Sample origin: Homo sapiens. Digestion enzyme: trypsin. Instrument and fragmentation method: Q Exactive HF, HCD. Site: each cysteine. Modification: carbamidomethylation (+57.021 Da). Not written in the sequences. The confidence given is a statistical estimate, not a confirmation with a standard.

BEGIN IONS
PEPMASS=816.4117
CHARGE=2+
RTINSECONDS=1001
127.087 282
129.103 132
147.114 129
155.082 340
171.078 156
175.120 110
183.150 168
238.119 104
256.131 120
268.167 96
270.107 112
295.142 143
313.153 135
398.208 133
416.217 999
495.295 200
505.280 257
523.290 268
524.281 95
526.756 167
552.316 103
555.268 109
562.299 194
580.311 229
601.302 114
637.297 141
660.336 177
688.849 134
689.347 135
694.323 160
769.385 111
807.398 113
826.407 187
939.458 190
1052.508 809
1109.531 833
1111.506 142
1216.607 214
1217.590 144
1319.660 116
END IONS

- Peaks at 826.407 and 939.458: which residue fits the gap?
  Between the peaks lies a gap of 113.051, matching proline (P) with oxidation, for which the residue mass is 113.048.

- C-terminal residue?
  K (lysine).

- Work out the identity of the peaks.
  147.11 = y1, 416.22 = y4, 601.30 = y6, 769.39 = y8, 826.41 = y9, 939.46 = y10, 1052.51 = y11, 526.76 = y11^2, 1109.53 = y12, 555.27 = y12^2, 1319.66 = y14, 660.34 = y14^2, 688.85 = y15^2, 155.08 = b2, 256.13 = b3, 313.15 = b4, 523.29 = b6, 580.31 = b7, 1216.61 = b14, 129.10 = y1-H2O, 398.21 = y4-H2O, 238.12 = b3-H2O, 295.14 = b4-H2O, 505.28 = b6-H2O, 562.30 = b7-H2O, 127.09 = a2, 495.30 = a6, 552.32 = a7, 807.40 = precursor-H2O^2, 171.08 = GP(+15.99) internal, 268.17 = GPI internal, 689.35 = y15^2 iso1

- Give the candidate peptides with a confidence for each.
  GPTGPIGP(+15.99)P(+15.99)GPAGQPGDK (0.90)

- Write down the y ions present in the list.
  y1, y4, y6, y8, y9, y10, y11, y12, y14 and y15.

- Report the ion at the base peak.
  That peak, m/z 416.217, is y4: the last 4 residues (PGDK), charge 1+.

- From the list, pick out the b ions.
  b2, b3, b4, b6, b7 and b14.